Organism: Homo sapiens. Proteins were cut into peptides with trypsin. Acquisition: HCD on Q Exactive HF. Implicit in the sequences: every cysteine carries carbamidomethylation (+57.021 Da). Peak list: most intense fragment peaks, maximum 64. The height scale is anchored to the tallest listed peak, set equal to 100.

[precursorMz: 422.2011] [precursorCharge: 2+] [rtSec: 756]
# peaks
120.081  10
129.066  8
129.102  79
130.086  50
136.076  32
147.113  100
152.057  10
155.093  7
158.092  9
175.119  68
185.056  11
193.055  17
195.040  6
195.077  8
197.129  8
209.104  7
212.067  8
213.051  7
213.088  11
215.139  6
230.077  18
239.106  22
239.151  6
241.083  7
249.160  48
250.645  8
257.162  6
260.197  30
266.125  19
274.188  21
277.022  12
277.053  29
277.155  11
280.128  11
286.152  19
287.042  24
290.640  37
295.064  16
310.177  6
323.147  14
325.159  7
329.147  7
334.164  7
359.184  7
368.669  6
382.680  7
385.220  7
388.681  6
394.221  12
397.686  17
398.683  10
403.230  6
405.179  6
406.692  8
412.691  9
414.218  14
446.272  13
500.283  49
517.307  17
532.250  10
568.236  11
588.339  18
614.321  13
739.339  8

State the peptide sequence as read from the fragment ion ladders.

The precursor has m/z 422.2011 and charge 2+, which gives a neutral mass of 842.388 Da.

y series, C-terminal residue first, counted from water plus a proton (19.018):
y1 175.119: +156.101 = R
y2 274.188: +99.069 = V
y3 403.230: +129.042 = E
y4 500.283: +97.053 = P
y5 614.321: +114.038 = N
Taking the last y ion from MH+ leaves 229.07 = maybe D + N; order not shown

These singly charged ions give only part of the sequence: <gap 229.07>NPEVR.

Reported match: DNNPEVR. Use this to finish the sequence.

229.07: DN, 229.070 by calculation
Peptide mass: 842.388 Da (calculated).

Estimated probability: 98%
Annotation: y1-NH3 = 158.09, y1 = 175.12, b2-H2O = 212.07, b2-NH3 = 213.05, b2 = 230.08, y4^2 = 250.65, y2-NH3 = 257.16, y2 = 274.19, y3-H2O = 385.22, y3 = 403.23, y4 = 500.28, y5 = 614.32